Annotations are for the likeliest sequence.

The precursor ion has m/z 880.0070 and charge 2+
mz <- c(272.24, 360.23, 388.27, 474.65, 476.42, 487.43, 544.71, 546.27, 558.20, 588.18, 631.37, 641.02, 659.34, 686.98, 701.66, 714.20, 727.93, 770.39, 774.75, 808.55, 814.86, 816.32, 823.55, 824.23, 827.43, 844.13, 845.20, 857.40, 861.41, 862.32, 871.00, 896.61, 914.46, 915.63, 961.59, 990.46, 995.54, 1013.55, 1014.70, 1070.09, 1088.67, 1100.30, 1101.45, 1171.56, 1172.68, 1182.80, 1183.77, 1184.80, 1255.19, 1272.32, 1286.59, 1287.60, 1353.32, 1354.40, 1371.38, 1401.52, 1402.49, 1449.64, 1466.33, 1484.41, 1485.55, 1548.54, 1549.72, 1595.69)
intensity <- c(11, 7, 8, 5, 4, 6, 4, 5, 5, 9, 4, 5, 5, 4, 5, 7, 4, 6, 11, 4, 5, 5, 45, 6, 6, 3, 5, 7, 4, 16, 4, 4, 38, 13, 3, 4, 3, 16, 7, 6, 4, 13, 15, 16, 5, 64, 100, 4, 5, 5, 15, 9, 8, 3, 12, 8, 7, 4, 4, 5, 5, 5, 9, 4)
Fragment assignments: 388.27 -> y3, 558.20 -> y5, 588.18 -> b5, 641.02 -> b6-H2O, 659.34 -> b6, 770.39 -> y7, 774.75 -> y15^2, 823.55 -> y16^2, 845.20 -> b8, 857.40 -> y8, 871.00 -> p-H2O^2, 914.46 -> y9, 915.63 -> y9 M+1, 995.54 -> y10-H2O, 1013.55 -> y10, 1014.70 -> y10 M+1, 1100.30 -> y11, 1171.56 -> y12, 1172.68 -> y12 M+1, 1272.32 -> b13, 1286.59 -> y13, 1287.60 -> y13 M+1, 1371.38 -> b14, 1401.52 -> y14, 1402.49 -> y14 M+1, 1595.69 -> b16-NH3
What it could be:
#1 LPFDDASVGSVLAVIKK (confidence 0.99)
Chemical formula: C81H135N19O24
Calculated monoisotopic mass: 1757.9927 Da
Mass error: +3.8 ppm
Matched intensity: 43%
Bonds covered: 13 of 16

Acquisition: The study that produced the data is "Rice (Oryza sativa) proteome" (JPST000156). The analysed material came from Oryza sativa. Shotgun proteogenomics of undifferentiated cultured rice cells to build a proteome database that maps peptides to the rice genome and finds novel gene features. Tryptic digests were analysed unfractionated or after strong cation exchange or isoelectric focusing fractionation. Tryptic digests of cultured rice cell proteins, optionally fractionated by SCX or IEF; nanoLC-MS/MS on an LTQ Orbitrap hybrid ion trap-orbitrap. Sample conditions: material: undifferentiated cultured cells; extract: tryptic digest; fraction: IEF fraction 4. Proteolysis: trypsin. Source instrument: LTQ Orbitrap. The fragment scans are low resolution (about ±0.5 m/z).